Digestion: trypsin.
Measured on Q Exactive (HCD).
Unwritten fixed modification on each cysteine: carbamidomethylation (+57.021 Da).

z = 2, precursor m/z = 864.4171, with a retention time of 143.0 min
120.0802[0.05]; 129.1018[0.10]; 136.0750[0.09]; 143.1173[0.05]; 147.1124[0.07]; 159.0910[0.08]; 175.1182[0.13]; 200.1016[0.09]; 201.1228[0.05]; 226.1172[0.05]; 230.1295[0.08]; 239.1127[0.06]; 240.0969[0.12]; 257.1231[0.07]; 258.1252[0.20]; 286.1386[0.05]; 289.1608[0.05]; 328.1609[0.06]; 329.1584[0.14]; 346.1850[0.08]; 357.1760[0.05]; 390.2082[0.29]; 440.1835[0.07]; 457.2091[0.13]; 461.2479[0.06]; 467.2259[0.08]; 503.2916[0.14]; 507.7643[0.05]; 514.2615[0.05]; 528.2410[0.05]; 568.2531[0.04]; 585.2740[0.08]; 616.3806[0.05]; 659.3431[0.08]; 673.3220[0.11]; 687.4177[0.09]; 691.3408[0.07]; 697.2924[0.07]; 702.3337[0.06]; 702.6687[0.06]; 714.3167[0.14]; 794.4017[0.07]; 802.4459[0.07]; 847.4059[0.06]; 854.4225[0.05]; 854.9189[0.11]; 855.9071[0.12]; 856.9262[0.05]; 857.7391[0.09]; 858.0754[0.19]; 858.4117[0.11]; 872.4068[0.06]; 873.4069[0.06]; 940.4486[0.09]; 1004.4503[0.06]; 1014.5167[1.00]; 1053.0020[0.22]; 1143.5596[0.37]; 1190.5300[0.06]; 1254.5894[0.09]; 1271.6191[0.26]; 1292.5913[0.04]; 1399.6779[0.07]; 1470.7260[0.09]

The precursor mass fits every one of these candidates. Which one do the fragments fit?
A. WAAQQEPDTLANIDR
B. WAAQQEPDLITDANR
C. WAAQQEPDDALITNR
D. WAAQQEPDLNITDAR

Candidate C.

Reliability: 0.99
What each peak is:
| m/z | ion |
|---|---|
| 159.0910 | immonium W |
| 175.1182 | y1 |
| 200.1016 | int(AQ) |
| 230.1295 | a2 |
| 257.1231 | int(QQ) |
| 258.1252 | b2 |
| 289.1608 | y2 |
| 328.1609 | int(AQQ) |
| 329.1584 | b3 |
| 390.2082 | y3 |
| 503.2916 | y4 |
| 507.7643 | y9^2+ |
| 568.2531 | b5-17 |
| 585.2740 | b5 |
| 616.3806 | y5 |
| 687.4177 | y6 |
| 691.3408 | y12-18^2+ |
| 697.2924 | b6-17 |
| 714.3167 | b6 |
| 802.4459 | y7 |
| 855.9071 | parent-17^2+ |
| 1014.5167 | y9 |
| 1143.5596 | y10 |
| 1254.5894 | y11-17 |
| 1271.6191 | y11 |
| 1399.6779 | y12 |
| 1470.7260 | y13 |